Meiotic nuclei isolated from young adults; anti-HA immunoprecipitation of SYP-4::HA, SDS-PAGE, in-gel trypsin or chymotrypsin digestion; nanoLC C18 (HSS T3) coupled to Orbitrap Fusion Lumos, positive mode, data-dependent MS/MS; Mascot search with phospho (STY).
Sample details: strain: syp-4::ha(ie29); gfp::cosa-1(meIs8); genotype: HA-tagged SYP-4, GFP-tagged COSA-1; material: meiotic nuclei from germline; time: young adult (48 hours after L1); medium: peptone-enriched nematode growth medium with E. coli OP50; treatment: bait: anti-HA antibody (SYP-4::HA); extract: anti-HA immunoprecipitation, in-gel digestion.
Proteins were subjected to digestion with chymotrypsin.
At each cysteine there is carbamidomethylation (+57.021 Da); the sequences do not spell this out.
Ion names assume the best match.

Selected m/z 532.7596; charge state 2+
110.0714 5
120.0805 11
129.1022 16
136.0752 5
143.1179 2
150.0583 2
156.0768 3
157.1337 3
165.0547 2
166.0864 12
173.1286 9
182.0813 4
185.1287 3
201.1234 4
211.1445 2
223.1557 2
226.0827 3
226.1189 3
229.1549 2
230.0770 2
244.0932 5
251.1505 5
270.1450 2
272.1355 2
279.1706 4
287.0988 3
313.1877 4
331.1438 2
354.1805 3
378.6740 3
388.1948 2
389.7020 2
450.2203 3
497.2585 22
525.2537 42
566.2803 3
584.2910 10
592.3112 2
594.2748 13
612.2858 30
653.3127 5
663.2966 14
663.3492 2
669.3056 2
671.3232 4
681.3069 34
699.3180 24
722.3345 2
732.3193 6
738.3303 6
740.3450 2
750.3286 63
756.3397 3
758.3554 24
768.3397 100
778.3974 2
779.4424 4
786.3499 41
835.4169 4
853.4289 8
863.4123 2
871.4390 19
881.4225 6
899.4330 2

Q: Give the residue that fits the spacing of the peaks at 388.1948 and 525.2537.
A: Peak-to-peak difference 137.0589; matches histidine (H), residue mass 137.0589.

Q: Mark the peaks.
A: 166.0864 y1, 279.1706 y2, 388.1948 b4, 525.2537 b5, 612.2858 b6, 699.3180 b7, 786.3499 b8, 899.4330 b9, 450.2203 b9^2+, 594.2748 b6-H2O, 681.3069 b7-H2O, 768.3397 b8-H2O, 881.4225 b9-H2O, 497.2585 a5, 584.2910 a6, 671.3232 a7, 758.3554 a8, 871.4390 a9, 173.1286 int. SI-CO, 201.1234 int. SI, 110.0714 immonium H, 120.0805 immonium F

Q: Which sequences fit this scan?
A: SRSGHSSSIF [high]

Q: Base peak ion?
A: Identity of m/z 768.3397: b8-H2O - the first 8 residues (SRSGHSSS), charge 1+ after loss of water.

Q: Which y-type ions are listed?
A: y1 and y2.

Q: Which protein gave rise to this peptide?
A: alpha-1,2-Mannosidase (mans-1, P90787), residues 118 to 127.

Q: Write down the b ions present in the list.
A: b4, b5, b6, b7, b8 and b9.